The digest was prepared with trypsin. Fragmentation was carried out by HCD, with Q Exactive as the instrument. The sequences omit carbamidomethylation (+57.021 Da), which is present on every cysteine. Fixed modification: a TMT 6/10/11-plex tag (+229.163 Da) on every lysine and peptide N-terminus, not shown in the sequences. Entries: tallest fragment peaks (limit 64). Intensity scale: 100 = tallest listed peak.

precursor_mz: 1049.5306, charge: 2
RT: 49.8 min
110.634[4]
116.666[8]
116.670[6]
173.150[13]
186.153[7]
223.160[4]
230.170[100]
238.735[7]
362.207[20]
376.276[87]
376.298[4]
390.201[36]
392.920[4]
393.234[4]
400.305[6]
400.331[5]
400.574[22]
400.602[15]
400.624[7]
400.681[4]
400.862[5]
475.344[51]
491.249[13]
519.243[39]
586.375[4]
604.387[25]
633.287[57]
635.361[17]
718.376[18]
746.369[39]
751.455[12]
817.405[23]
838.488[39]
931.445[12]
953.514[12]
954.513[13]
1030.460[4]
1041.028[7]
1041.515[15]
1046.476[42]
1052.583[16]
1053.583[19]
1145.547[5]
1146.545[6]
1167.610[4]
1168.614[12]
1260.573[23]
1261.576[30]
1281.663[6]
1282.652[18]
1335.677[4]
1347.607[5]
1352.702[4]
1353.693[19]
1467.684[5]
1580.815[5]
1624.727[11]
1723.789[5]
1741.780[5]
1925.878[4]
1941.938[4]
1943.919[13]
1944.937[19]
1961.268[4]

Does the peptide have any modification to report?
The answer is yes: deamidation on N9.

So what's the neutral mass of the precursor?
It is 2097.047 Da, since (m/z − 1.00728) × 2 gives that value.

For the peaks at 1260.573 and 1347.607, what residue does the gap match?
Peak-to-peak difference 87.034; matches serine (S), residue mass 87.032.

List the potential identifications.
CENLANDVN[+0.9840]SFEVK
Certainty: confident

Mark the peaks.
230.170: tag ion
362.207: a1
376.276: y1
390.201: b1
475.344: y2
491.249: a2
519.243: b2
586.375: y3-H2O
604.387: y3
633.287: b3
718.376: a4
746.369: b4
751.455: y4
817.405: b5
838.488: y5
931.445: b6
953.514: y6
954.513: y6 isotope
1046.476: b7
1052.583: y7
1053.583: y7 isotope
1145.547: b8
1146.545: b8 isotope
1167.610: y8
1260.573: b9
1261.576: b9 isotope
1281.663: y9
1347.607: b10
1352.702: y10

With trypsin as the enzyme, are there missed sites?
No, none.

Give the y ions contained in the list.
y1, y2, y3, y4, y5, y6, y7, y8, y9 and y10.

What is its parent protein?
Receptor-type tyrosine-protein phosphatase C (Ptprc, P04157), residues 403 to 416; the same sequence is also encoded elsewhere (other genes: 2).